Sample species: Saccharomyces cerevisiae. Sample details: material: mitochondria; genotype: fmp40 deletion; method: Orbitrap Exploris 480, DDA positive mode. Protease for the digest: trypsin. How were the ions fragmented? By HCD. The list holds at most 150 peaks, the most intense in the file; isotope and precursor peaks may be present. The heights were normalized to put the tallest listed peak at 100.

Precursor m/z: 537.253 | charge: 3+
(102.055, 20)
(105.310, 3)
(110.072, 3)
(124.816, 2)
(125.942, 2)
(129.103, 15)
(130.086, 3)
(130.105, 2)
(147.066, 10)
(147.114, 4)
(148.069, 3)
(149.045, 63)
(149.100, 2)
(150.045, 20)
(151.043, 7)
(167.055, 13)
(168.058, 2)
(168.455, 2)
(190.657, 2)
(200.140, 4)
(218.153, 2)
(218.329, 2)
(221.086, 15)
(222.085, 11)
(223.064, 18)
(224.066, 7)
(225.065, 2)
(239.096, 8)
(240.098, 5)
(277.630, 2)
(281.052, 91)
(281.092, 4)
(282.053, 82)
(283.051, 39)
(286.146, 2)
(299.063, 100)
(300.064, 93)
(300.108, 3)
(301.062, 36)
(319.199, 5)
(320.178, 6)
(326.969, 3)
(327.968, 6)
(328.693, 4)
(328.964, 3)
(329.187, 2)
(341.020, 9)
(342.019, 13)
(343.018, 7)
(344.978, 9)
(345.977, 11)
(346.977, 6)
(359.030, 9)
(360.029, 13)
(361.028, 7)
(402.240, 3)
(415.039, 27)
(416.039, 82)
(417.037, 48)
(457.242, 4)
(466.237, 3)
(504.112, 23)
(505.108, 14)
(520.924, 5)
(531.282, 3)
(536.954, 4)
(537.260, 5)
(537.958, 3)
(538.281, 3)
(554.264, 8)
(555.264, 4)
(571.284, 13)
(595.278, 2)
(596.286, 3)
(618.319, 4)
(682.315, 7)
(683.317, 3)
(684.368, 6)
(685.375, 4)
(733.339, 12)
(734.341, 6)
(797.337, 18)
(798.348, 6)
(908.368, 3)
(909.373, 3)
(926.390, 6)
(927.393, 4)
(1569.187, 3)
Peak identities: 102.055 imm E, 129.103 y1-H2O, 130.086 y1-NH3, 130.105 y1-H2O M+1, 147.114 y1, 200.140 b2, 218.153 y2, 277.630 b6-NH3 2+, 286.146 b6 2+, 319.199 y3, 329.187 b3, 402.240 y4-CH4SO, 457.242 b5, 466.237 y4, 531.282 y5-CH4SO, 554.264 b6-NH3, 555.264 b6-NH3 M+1, 571.284 b6, 595.278 y5, 682.315 y6, 683.317 y6 M+1, 684.368 b7, 685.375 b7 M+1, 733.339 y7-CH4SO, 734.341 y7-CH4SO M+1, 797.337 y7, 908.368 y8-H2O, 909.373 y8-NH3, 926.390 y8, 927.393 y8 M+1
Suggested sequence: AKEAGNLEDSEM[+15.9949]TAK - 90%
Mods: oxidation on M12; Theoretical neutral mass: 1608.7301 Da; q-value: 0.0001; Neutral mass: 1608.737 Da; Residues whose order the peaks leave open: A1-K2, A4-G5